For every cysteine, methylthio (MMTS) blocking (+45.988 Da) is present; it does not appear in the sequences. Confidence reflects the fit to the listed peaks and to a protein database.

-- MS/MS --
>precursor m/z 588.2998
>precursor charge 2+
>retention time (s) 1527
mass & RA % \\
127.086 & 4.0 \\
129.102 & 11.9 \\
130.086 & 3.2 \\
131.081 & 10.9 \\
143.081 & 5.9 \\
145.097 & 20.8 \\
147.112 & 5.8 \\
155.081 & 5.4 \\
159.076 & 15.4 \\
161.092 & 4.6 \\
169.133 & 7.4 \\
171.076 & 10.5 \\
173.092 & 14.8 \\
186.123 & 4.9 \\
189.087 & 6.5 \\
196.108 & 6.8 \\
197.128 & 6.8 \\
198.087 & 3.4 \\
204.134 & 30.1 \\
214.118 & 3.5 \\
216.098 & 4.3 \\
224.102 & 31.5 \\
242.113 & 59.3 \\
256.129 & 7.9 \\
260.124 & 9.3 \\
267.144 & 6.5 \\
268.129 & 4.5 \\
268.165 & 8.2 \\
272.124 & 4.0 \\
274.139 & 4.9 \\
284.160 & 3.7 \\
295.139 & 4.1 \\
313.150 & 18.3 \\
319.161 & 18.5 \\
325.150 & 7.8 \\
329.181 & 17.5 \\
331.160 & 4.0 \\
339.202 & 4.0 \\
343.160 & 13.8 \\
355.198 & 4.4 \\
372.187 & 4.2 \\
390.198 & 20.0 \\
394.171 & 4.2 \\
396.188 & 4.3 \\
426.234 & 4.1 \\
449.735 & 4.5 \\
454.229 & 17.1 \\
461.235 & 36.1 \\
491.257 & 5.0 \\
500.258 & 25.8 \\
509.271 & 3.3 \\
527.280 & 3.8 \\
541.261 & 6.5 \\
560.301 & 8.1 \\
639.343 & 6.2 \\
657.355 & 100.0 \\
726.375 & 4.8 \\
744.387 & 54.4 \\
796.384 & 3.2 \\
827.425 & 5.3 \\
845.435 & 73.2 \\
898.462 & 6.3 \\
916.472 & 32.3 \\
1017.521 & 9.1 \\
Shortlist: {"ASTATSPVAADGK": "confident"}
Theoretical neutral mass: 1174.5830 Da | Matched intensity: 85% | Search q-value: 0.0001 | Order taken from the database: A1-S2
Peak labels: y1-H2O 129.102, y1-NH3 130.086, a2 131.081, int(AA) 143.081, int(TA-CO) 145.097, y1 147.112, int(TA-H2O) 155.081, b2 159.076, int(ST-CO) 161.092, int(PV-CO) 169.133, int(ST-H2O) 171.076, int(TA) 173.092, y2-H2O 186.123, int(ST) 189.087, int(PV) 197.128, y2 204.134, b3-H2O 242.113, int(TAT-H2O) 256.129, b3 260.124, int(PVA) 268.165, int(TAT) 274.139, int(SPV) 284.160, b4-H2O 313.150, y3 319.161, y7++ 329.181, b4 331.160, int(PVAA) 339.202, int(SPVA) 355.198, y4-H2O 372.187, y4 390.198, y10-H2O++ 449.735, int(PVAAD) 454.229, y5 461.235, y11-H2O++ 500.258, y6 560.301, y7-H2O 639.343, y7 657.355, y8-H2O 726.375, y8 744.387, y9-H2O 827.425, y9 845.435, y10-H2O 898.462, y10 916.472, y11 1017.521

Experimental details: The specimen is from Marchantia polymorpha. The protease here was trypsin. The measurements used Orbitrap Exploris 480 as the mass spectrometer and HCD for fragmentation.